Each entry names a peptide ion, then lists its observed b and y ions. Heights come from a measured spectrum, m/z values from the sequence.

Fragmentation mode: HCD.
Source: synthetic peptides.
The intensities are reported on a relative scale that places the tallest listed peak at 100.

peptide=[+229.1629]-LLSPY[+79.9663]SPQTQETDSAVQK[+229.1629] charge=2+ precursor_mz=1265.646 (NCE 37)
343.254 77 b1
376.276 45 y1
456.338 85 b2
504.334 54 y2
543.370 100 b3
603.403 30 y3
674.440 13 y4
761.472 41 y5
780.907 7 y12++
876.499 11 y6
883.453 7 b5
970.485 12 b6
977.547 16 y7
1106.589 16 y8
1234.648 7 y9
1335.695 9 y10
1560.807 18 y12
1647.839 5 y13

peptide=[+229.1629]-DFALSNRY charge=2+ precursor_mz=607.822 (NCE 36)
182.081 16 y1
338.182 12 y2
345.197 55 b1
492.266 35 b2
517.285 29 b7++
563.303 100 b3
676.387 80 b4
723.378 20 y6
763.419 47 b5
870.447 78 y7
877.462 33 b6

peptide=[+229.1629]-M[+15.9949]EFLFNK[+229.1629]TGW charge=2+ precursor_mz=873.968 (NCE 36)
205.097 5 y1
262.119 5 y2
363.166 3 y3
377.206 27 b1
491.271 1 y6++
506.248 28 b2
653.317 23 b3
692.889 14 b7++
720.424 69 y4
743.412 9 b8++
766.401 22 b4
771.923 12 b9++
834.467 91 y5
913.469 9 b5
981.536 100 y6
1027.512 6 b6
1094.620 47 y7
1241.688 50 y8
1370.731 38 y9

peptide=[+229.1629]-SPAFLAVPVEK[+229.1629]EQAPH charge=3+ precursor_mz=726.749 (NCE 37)
156.077 70 y1
253.130 100 y2
317.202 40 b1
324.167 9 y3
452.225 2 y4
469.766 2 y6++
485.292 27 b3
534.288 2 y7++
581.268 2 y5
632.361 88 b4
745.445 35 b5
799.490 3 b11++
816.482 52 b6
864.011 7 b12++
915.550 19 b7
928.040 13 b13++
938.526 3 y6
963.559 8 b14++
1067.568 3 y7
1111.671 2 b9
1166.637 2 y8
1263.689 14 y9

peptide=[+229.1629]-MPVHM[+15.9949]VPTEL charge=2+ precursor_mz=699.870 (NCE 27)
261.145 3 y2
361.211 7 b1
362.192 3 y3
421.217 45 b5++
459.245 100 y4
470.751 61 b6++
519.277 4 b7++
557.332 8 b3
558.313 11 y5
569.801 12 b8++
634.322 50 b9++
694.391 14 b4
705.349 3 y6
841.426 17 b5
842.408 8 y7
940.495 62 b6
1038.529 2 y9

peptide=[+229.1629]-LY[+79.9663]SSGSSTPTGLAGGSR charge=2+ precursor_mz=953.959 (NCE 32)
175.119 31 y1
262.151 10 y2
319.172 12 y3
343.254 74 b1
376.194 44 y4
447.231 42 y5
560.315 8 y6
586.284 39 b2
617.337 29 y7
673.316 15 b3
718.384 5 y8
760.348 15 b4
815.437 100 y9
817.369 18 b5
916.485 26 y10
991.434 7 b7
1003.517 20 y11
1090.549 18 y12
1092.481 16 b8
1147.570 21 y13
1234.602 18 y14
1290.582 6 b10
1321.634 28 y15
1460.687 13 b12
1531.724 16 b13
1564.664 22 y16

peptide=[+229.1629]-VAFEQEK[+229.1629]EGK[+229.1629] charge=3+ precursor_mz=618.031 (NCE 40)
329.239 100 b1
376.276 22 y1
400.276 69 b2
433.297 73 y2
460.302 35 y4++
524.824 10 y5++
547.344 33 b3
562.340 40 y3
588.853 24 y6++
645.877 12 b7++
653.374 12 y7++
676.387 40 b4
710.398 15 b8++
726.909 29 y8++
738.909 4 b9++
762.427 61 y9++
804.445 19 b5
919.598 7 y4
933.488 16 b6
1048.640 4 y5
1176.699 4 y6

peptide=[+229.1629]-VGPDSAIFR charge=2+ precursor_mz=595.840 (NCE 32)
175.119 51 y1
329.239 31 b1
386.260 16 b2
435.271 4 y3
506.309 3 y4
593.341 100 y5
598.340 89 b4
685.372 10 b5
756.409 53 b6
805.420 16 y7
862.442 68 y8
869.493 38 b7
1016.561 27 b8

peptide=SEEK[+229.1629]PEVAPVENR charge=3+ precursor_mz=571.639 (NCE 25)
175.119 5 y1
217.082 33 b2
289.162 5 y2
307.666 30 y5++
343.185 14 y6++
346.124 9 b3
352.195 37 b4++
400.721 7 b5++
465.243 19 b6++
505.767 91 y9++
514.777 35 b7++
517.273 5 y4
550.295 51 b8++
614.326 100 y5
684.396 12 y10++
685.363 56 y6
703.382 86 b4
748.917 14 y11++
784.431 33 y7
913.474 9 y8
929.478 5 b6
1010.527 70 y9
1028.546 7 b7
1099.583 9 b8

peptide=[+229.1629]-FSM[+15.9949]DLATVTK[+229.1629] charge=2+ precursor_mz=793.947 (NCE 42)
376.276 100 y1
377.239 84 b1
431.284 2 y6++
464.271 53 b2
477.323 100 y2
576.392 50 y3
677.440 45 y4
726.333 14 b4
748.477 33 y5
839.417 3 b5
861.561 28 y6
976.588 10 y7
1011.502 3 b7

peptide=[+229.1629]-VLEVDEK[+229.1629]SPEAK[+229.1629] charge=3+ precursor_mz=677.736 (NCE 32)
329.239 32 b1
376.276 10 y1
442.323 12 b2
447.313 17 y2
559.353 27 y6++
571.365 17 b3
576.355 2 y3
623.874 100 y7++
636.384 24 b7++
670.434 7 b4
673.408 32 y4
679.900 32 b8++
681.387 10 y8++
730.922 20 y9++
760.440 15 y5
785.461 41 b5
792.948 15 b10++
795.443 15 y10++
828.466 5 b11++
851.985 37 y11++
914.503 7 b6

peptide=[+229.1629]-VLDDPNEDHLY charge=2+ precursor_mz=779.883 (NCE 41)
182.081 3 y1
295.165 1 y2
329.239 21 b1
432.224 3 y3
442.323 12 b2
557.350 34 b3
632.804 2 b9++
672.377 100 b4
769.429 4 b5
883.472 8 b6
887.389 1 y7
1012.515 4 b7
1127.542 20 b8